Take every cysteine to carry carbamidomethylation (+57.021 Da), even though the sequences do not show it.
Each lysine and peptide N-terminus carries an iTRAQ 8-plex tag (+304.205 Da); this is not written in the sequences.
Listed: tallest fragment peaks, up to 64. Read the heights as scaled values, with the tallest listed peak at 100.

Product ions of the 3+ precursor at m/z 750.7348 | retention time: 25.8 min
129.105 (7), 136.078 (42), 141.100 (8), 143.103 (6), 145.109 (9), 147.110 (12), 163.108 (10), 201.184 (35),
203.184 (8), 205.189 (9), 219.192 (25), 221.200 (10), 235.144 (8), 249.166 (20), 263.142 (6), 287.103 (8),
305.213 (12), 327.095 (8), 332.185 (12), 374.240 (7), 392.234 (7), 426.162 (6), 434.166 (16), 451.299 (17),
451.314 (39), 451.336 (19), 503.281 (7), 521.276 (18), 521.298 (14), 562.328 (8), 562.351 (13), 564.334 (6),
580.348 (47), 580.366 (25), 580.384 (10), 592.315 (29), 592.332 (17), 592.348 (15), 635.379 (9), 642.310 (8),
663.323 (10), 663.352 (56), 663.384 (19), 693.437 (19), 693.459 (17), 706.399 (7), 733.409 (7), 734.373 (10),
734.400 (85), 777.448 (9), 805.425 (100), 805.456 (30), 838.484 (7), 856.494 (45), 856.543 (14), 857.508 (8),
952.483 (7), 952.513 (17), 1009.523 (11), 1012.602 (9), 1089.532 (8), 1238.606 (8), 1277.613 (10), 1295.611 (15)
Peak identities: 451.314 = y1, 580.366 = y2, 693.437 = y3, 856.494 = y4, 1012.602 = y6, 592.332 = b3, 663.352 = b4, 734.400 = b5, 805.425 = b6, 952.513 = b7, 1009.523 = b8, 1238.606 = b10, 1295.611 = b11, 562.351 = y2-H2O, 838.484 = y4-H2O, 503.281 = b2-H2O, 1277.613 = b11-H2O, 564.334 = a3, 706.399 = a5, 434.166 = int(FGND), 136.078 = imm Y, 305.213 = tag ion
Leading candidate: SEAAAAFGNDGVYLEK, 0.99
Bond coverage: 12 of 15

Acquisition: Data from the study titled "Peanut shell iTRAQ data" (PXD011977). The sample derives from Arachis hypogaea. Recorded for this sample: run type: fraction series; material: shell; extract: high-pH reversed-phase peptide fraction; itraq channels: mixed treatment conditions. The protein sample was treated with trypsin for digestion. Instrument | TripleTOF 5600.